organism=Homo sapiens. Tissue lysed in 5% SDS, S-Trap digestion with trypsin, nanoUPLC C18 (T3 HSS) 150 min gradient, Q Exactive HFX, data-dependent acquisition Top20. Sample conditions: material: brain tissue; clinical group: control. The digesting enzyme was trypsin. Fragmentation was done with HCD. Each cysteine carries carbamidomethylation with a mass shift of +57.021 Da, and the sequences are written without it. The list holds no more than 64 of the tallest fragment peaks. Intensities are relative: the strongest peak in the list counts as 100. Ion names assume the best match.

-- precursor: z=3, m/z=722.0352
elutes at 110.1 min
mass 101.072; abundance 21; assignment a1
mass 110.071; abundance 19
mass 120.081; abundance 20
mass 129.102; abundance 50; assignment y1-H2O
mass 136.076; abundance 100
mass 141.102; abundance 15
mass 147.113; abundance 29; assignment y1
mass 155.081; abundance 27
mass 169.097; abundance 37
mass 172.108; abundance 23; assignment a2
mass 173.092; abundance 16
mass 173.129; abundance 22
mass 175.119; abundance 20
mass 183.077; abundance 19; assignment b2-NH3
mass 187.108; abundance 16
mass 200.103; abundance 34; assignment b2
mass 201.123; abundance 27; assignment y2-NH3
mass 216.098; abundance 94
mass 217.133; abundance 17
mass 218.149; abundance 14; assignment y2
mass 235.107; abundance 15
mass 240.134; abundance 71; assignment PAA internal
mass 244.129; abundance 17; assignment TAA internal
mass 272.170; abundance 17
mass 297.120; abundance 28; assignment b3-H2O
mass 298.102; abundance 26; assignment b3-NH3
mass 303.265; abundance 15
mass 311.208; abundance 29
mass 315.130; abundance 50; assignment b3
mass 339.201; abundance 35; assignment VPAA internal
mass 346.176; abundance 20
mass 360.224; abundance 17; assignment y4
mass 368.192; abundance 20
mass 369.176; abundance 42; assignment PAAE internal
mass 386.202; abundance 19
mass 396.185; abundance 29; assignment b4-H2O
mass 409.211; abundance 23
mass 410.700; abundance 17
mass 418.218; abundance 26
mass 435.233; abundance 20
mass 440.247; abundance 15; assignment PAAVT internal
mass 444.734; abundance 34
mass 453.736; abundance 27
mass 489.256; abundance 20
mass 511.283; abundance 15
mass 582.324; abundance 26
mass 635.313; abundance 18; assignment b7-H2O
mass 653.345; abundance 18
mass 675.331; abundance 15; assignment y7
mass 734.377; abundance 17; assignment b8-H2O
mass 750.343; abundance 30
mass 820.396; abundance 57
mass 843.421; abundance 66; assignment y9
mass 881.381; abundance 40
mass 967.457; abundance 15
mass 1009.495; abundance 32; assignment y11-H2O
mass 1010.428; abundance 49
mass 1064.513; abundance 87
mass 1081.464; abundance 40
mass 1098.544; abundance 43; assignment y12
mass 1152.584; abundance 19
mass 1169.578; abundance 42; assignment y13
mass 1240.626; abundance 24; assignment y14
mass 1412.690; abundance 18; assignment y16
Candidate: QADVPAAVTAAAAT(-18.01)TPAAEDAAAK
Confidence: outside chance
Could also be: QADVPAAVTAAAATT(-18.01)PAAEDAAAK - outside chance
These differ only in where the modification sits.
Neutral mass: 2163.084 Da